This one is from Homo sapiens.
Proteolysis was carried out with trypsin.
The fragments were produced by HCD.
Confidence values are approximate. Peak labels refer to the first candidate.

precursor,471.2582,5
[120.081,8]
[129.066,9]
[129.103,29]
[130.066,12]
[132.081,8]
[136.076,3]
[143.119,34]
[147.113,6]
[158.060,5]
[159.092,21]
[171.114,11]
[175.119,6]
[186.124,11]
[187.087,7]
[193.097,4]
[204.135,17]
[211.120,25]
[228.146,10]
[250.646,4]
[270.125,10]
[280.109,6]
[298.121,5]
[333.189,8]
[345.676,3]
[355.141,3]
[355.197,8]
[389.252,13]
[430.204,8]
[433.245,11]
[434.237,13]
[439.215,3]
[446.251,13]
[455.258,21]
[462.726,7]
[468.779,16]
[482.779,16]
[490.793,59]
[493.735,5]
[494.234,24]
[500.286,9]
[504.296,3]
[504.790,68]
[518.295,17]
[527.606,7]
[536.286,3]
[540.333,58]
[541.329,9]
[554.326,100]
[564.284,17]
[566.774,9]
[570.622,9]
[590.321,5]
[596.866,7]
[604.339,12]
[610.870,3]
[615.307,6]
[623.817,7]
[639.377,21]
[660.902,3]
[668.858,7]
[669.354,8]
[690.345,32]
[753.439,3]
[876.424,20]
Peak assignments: 147.11 y1, 204.14 y2, 389.25 y4, 518.30 y5, 690.35 y7, 345.68 y7²⁺, 876.42 y8, 566.77 y11²⁺, 228.15 b2, 355.20 b7²⁺, 455.26 b9²⁺, 504.79 b10²⁺, 554.33 b11²⁺, 610.87 b12²⁺, 639.38 b13²⁺, 129.10 y1-H2O, 186.12 y2-H2O, 500.29 y5-H2O, 250.65 y5-H2O²⁺, 615.31 y6-H2O, 430.20 y8-NH3²⁺, 493.74 y9-H2O²⁺, 494.23 y9-NH3²⁺, 211.12 b2-NH3, 446.25 b9-H2O²⁺, 129.07 int(GA), 143.12 int(LG-CO), 171.11 int(LG), 159.09 imm(W)
Possible sequences:
  ARPGGNRVTVVLGAQWGDEGKGK (99%)
Mods: none | Calculated monoisotopic mass: 2351.2458 Da | Bond coverage: 13 of 22 | Source protein: Adenylosuccinate synthetase isozyme 2 (ADSS2, P30520) | Location: 23-45 | Protein's organism: Homo sapiens | Observed mass: 2351.255 Da | Order not fixed by the main ion series: A1-R2, P3-R7, V8-T9, A14-Q15, G17-D18, G20-K21